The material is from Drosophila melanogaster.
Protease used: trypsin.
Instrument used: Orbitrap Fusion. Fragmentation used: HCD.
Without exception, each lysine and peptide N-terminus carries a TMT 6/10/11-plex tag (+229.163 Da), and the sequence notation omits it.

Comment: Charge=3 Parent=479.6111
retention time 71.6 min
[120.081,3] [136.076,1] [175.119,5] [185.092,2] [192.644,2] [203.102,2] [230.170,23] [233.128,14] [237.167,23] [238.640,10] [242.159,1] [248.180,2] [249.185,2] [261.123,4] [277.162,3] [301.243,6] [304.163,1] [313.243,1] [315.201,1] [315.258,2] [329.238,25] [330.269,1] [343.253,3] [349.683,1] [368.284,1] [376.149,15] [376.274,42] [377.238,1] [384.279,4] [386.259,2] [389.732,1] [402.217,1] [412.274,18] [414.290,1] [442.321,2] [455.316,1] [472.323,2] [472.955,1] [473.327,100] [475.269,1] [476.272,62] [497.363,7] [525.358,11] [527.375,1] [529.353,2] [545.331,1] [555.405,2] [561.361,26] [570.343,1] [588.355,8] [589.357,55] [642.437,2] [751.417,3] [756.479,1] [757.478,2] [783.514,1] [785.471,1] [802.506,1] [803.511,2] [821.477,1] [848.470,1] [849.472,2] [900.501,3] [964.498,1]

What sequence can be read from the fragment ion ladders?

The precursor appears at m/z 479.6111 with charge 3+; its neutral mass is 1435.811 Da.

y series, C-terminal residue first, counted from water plus a proton (19.018):
y1 376.274: +357.256 = K(+229.16)
y2 473.327: +97.053 = P
y3 588.355: +115.028 = D
y4 751.417: +163.062 = Y
y5 848.470: +97.053 = P
MH+ minus the last y ion: 588.35 = a gap, left open

The b-ion series, read from the N-terminus, with a start of 1.007 (one proton):
b1 329.238: +328.231 = V with the terminal +229.16
b2 476.272: +147.034 = M(+15.99)
b3 589.357: +113.085 = L/I
b5 849.472: +260.115 = a gap consistent with L/I + M(+15.99), or P + Y
b6 964.498: +115.026 = D
Going from the last b ion to the whole peptide (MH+ minus water): 454.31 = a gap consistent with K(+229.16) + P

The match is the peptide VM[+15.9949]LPYDPK. Its calculated mass is 1435.815 Da. Note that the steps do not separate L from I.

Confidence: confident, 99%
Fragment matches:
473.327 y2
476.272 b2
589.357 b3
376.274 y1
561.361 a3
329.238 b1
237.167 y2^2
230.170 whole tag
412.274 b2-CH4SO
376.149 int(PYD)
233.128 int(PY-CO)
525.358 b3-CH4SO
588.355 y3
301.243 a1
261.123 int(PY)
900.501 b6-CH4SO
751.417 y4
849.472 b5
964.498 b6
136.076 immonium Y
455.316 y2-H2O
570.343 y3-H2O
848.470 y5
785.471 b5-CH4SO
821.477 a5